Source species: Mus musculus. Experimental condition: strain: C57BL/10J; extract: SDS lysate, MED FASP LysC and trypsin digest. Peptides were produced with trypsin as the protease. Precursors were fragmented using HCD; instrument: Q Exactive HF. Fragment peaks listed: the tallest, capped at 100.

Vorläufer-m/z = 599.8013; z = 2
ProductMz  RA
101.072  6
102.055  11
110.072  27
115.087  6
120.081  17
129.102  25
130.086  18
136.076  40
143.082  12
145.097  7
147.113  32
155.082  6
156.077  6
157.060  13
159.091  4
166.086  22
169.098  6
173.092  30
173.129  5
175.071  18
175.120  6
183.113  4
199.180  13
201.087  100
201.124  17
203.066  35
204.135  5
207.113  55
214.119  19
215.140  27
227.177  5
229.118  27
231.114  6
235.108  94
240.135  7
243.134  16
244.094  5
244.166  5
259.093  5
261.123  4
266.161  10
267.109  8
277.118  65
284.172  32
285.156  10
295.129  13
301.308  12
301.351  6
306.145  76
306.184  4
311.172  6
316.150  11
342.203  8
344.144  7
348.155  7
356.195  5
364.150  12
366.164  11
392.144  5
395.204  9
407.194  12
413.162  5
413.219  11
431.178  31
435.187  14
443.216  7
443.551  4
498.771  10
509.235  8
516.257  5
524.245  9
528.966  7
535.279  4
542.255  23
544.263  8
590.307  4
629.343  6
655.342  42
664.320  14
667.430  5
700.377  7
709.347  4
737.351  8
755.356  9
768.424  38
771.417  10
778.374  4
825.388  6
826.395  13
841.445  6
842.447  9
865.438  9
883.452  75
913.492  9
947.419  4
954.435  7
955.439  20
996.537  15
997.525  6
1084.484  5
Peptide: SDIDLLEEHK
P(correct): 99%
Mass error: +0.3 ppm | Intensity explained: 33% | Cleavages seen: 8 of 9 | Precursor neutral mass: 1197.588 Da
Annotated peaks: 102.055 is imm(E) | 110.072 is imm(H) | 129.102 is y1-H2O | 130.086 is y1-NH3 | 147.113 is y1 | 175.071 is a2 | 203.066 is b2 | 266.161 is y2-H2O | 284.172 is y2 | 316.150 is b3 | 342.203 is internal IDL | 344.144 is internal DID | 395.204 is y3-H2O | 413.219 is y3 | 431.178 is b4 | 498.771 is y8++ | 509.235 is internal LEEH | 524.245 is y4-H2O | 542.255 is y4 | 544.263 is b5 | 655.342 is y5 | 768.424 is y6 | 865.438 is y7-H2O | 883.452 is y7 | 996.537 is y8